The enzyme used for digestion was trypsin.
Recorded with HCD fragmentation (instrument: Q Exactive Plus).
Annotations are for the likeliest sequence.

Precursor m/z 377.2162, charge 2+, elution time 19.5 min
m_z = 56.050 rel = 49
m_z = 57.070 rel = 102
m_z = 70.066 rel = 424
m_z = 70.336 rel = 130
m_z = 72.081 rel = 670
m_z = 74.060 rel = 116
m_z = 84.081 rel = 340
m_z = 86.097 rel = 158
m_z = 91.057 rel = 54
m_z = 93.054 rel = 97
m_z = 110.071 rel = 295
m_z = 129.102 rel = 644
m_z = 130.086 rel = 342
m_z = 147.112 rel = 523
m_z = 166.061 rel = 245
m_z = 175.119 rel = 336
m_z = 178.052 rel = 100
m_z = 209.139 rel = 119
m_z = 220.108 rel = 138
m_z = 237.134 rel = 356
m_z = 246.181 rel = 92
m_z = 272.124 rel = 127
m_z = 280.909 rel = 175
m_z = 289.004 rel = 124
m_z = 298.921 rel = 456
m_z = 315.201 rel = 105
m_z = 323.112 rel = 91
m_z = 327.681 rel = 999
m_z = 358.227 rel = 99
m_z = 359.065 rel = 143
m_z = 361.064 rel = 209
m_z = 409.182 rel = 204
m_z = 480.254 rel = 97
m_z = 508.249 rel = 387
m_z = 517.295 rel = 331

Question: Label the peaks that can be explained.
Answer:
147.112 → y1
246.181 → y2
517.295 → y5
327.681 → y6^2
237.134 → b2
409.182 → b4
508.249 → b5
129.102 → y1-H2O
130.086 → y1-NH3
209.139 → a2
480.254 → a5
272.124 → internal GDV
72.081 → immonium V
84.081 → immonium K-NH3
110.071 → immonium H

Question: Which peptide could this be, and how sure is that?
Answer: VHGDVVK
Confidence: 98%

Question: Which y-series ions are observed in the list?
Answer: y1, y2, y5 and y6.